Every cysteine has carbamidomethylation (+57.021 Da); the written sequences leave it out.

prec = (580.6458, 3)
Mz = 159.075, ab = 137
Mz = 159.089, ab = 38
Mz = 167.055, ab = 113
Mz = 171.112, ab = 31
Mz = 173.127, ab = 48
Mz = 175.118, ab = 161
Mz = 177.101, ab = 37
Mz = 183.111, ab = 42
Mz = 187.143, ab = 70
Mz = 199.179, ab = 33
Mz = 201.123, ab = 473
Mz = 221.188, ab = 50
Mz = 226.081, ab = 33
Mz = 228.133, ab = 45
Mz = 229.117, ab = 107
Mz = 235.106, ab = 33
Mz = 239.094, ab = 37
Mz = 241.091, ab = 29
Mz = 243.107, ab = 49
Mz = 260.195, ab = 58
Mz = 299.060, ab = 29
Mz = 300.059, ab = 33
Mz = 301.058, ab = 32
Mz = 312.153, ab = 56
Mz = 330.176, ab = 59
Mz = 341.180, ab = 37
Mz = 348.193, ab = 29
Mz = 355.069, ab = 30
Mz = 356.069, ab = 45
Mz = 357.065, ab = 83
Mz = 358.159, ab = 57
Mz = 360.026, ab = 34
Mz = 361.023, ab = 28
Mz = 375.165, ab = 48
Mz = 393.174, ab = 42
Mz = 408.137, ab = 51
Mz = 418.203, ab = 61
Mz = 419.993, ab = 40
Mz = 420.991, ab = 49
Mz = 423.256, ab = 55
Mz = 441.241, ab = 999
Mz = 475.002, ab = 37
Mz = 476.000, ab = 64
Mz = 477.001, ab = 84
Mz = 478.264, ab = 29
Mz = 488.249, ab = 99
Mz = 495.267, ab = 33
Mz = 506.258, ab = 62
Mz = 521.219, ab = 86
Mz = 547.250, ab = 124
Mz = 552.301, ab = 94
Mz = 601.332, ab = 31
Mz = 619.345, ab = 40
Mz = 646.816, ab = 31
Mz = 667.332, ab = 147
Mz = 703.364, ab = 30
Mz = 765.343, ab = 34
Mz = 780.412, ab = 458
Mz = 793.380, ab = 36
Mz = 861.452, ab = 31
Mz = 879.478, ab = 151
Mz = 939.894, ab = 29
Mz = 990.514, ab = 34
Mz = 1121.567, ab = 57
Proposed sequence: SAFSLLNQVLDEYLK [very high]
Molecular formula: C80H126N18O25; Calculated monoisotopic mass: 1738.9142 Da; Mass error: +0.8 ppm
Ion assignments:
ion	m/z
y6	780.41
y7	879.48
y5	667.33
b2	159.08
b5-H2O	488.25
y4	552.30
int. LDEY	521.22
b5	506.26
y2	260.20
y9	1121.57
int. LDE	358.16
y3	423.26
int. DEY	408.14
b4-H2O	375.17
b4	393.17
b6	619.35
y8-NH3	990.51
y8-H2O 2+	495.27
b6-H2O	601.33
b8	861.45
a5	478.26
int. FSL	348.19

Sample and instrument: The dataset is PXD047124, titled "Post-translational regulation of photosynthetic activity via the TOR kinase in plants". The biological material was derived from Nicotiana benthamiana. Peptides were generated by digestion with trypsin. Recorded with HCD fragmentation (instrument: Q Exactive).